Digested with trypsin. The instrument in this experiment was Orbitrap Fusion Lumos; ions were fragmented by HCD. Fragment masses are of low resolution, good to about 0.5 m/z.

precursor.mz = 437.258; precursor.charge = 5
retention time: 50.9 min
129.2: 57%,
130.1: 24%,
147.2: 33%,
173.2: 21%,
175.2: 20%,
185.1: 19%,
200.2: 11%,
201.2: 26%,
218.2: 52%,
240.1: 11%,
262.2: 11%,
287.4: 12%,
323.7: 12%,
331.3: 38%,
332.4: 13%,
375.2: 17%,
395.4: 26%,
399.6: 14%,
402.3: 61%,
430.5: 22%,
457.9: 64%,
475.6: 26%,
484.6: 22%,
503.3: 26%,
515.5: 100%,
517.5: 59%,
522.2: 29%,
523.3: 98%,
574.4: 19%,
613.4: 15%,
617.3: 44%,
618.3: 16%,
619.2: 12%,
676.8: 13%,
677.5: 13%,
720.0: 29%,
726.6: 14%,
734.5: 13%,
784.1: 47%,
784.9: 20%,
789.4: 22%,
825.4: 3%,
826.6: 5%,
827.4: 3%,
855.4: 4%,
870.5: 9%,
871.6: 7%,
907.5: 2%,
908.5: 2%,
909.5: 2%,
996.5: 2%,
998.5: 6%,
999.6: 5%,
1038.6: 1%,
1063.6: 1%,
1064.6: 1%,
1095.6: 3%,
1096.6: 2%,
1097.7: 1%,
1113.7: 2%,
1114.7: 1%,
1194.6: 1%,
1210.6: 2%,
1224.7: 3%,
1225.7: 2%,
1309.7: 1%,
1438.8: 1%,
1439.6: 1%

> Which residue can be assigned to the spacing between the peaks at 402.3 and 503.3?
The interval measures 101.0 and matches threonine (T), residue mass 101.0.

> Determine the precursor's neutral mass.
2181.254 Da [(m/z − 1.00728) × 5].

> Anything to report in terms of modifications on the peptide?
The answer is no.

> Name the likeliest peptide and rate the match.
KEVFRPLKPAGEVDLTALAK
Confidence in the match: 99%
Next best: none in contention

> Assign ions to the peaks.
129.2 y1-H2O; 147.2 y1; 200.2 y2-H2O; 201.2 y2-NH3; 218.2 y2; 240.1 b2-H2O; 331.3 y3; 402.3 y4; 484.6 b13(3+); 503.3 y5; 523.3 b14(3+); 676.8 b12(2+); 726.6 b13(2+); 784.1 b14(2+); 870.5 b7; 1095.6 b9; 1096.6 b9 isotope

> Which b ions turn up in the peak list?
b7, b9, b12, b13 and b14.

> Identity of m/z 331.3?
m/z 331.3, ion y3, the last 3 residues (LAK), charge 1+.

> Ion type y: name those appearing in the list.
y1, y2, y3, y4 and y5.

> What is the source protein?
non-specific serine/threonine protein kinase (mKIAA0687, Q6ZQ68), residues 680 to 699 (shared; other genes: 1).